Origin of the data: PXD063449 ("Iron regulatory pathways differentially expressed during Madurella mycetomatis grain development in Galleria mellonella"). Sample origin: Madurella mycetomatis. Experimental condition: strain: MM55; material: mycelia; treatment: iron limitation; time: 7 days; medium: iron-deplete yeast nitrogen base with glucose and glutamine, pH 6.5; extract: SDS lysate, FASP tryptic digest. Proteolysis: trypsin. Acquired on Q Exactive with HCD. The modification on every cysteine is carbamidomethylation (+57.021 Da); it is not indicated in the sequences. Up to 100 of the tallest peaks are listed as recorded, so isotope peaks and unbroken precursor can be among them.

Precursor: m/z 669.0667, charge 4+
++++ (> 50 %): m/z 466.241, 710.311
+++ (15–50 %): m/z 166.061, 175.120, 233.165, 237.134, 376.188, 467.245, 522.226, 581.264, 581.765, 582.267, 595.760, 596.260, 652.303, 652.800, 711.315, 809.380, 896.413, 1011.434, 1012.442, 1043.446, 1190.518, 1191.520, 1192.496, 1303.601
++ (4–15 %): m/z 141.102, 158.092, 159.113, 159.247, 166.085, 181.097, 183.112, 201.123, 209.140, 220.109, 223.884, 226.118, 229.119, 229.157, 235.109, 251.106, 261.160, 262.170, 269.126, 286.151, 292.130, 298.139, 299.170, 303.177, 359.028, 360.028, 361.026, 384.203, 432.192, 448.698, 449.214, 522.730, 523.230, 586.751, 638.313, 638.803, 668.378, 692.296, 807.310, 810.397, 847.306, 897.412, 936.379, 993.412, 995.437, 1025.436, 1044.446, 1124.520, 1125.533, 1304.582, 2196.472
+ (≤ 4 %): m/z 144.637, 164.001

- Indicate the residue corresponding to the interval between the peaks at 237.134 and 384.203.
  The spacing comes out at 147.069. That corresponds to phenylalanine (F), residue mass 147.068.

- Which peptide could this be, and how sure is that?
  VHFKGEDDDFLVFLDSVEDYQR
Match probability: 0.99
Alternatives: nothing close

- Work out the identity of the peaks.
  175.12 (y1); 303.18 (y2); 466.24 (y3); 581.26 (y4); 710.31 (y5); 809.38 (y6); 896.41 (y7); 1011.43 (y8); 1124.52 (y9); 237.13 (b2); 384.20 (b3); 1043.45 (b9); 522.23 (b9^2+); 1190.52 (b10); 595.76 (b10^2+); 1303.60 (b11); 652.30 (b11^2+); 158.09 (y1-NH3); 286.15 (y2-NH3); 449.21 (y3-NH3); 692.30 (y5-H2O); 1025.44 (b9-H2O); 586.75 (b10-H2O^2+); 209.14 (a2); 201.12 (internal LD-CO); 229.12 (internal LD); 233.17 (internal FL-CO); 261.16 (internal FL); 292.13 (internal YQ); 376.19 (internal DFL); 467.25 (y3 M+1); 522.73 (b9^2+ M+1); 523.23 (b9^2+ M+2); 596.26 (b10^2+ M+1); 652.80 (b11^2+ M+1); 711.32 (y5 M+1); 897.41 (y7 M+1); 1012.44 (y8 M+1); 1044.45 (b9 M+1); 1125.53 (y9 M+1); 1191.52 (b10 M+1)